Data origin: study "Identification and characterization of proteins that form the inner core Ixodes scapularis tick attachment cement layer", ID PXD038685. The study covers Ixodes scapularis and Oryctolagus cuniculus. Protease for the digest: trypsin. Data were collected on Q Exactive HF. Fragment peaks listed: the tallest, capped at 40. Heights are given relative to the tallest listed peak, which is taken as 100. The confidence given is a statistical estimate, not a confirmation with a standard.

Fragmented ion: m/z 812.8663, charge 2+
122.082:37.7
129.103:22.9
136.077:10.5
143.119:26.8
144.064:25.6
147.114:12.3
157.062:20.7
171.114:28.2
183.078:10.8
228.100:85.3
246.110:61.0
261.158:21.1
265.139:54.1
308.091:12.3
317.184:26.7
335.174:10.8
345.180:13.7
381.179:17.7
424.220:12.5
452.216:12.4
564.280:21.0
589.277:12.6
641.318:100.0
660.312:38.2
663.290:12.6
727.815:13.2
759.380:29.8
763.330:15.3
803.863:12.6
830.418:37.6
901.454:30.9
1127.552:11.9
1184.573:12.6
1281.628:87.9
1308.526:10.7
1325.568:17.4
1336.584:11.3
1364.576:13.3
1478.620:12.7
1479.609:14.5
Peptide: VAESTC[Carbamidomethyl]ELTSTYNK with a sodium ion in place of a proton (+21.982 Da) (unlocalised)
Reliability: tentative
Measured neutral mass: 1623.718 Da
Fragment assignments:
| m/z | ion |
|---|---|
| 129.103 | y_1-H2O |
| 136.077 | imm. Y |
| 143.119 | a_2 |
| 147.114 | y_1 |
| 171.114 | b_2 |
| 261.158 | y_2 |
| 424.220 | y_3 |
| 663.290 | y_11^2+ |
| 727.815 | y_12^2+ |
| 763.330 | y_13^2+ |
| 803.863 | precursor-H2O^2+ |
| 1325.568 | y_11 |
| 1336.584 | a_12 |
| 1364.576 | b_12 |
| 1478.620 | b_13 |